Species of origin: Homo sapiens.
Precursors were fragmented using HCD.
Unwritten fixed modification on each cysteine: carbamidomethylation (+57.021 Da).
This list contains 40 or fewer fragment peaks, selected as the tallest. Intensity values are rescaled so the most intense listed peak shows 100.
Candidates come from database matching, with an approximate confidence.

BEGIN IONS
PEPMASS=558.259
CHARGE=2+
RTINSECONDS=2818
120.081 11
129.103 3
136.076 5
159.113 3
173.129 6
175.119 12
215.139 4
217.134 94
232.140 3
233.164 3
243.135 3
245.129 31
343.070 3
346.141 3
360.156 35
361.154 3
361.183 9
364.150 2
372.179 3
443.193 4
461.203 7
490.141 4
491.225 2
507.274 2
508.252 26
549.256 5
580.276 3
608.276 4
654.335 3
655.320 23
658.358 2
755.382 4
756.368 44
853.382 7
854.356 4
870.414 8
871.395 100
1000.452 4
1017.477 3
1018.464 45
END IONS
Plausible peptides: {"PFDTFFGQ[+0.9840]R": "99%"}
Chemical formula: C53H70N12O15; Explained intensity: 88%; Bond coverage: 7 of 8; Protein: DnaJ homolog subfamily B member 1 (DNAJB1, P25685); Taxon: Homo sapiens; Measured neutral mass: 1114.503 Da; Order taken from the database: G7-Q8
Annotated peaks:
- 120.081: Imm-F
- 175.119: y1
- 217.134: a2
- 245.129: b2
- 346.141: int. FDT-H2O
- 360.156: b3
- 361.183: y3
- 364.150: int. FDT
- 443.193: b4-H2O
- 461.203: b4
- 491.225: y4-NH3
- 508.252: y4
- 549.256: parent-H2O²⁺
- 580.276: a5
- 608.276: b5
- 655.320: y5
- 756.368: y6
- 853.382: y7-H2O
- 871.395: y7
- 1000.452: y8-H2O
- 1018.464: y8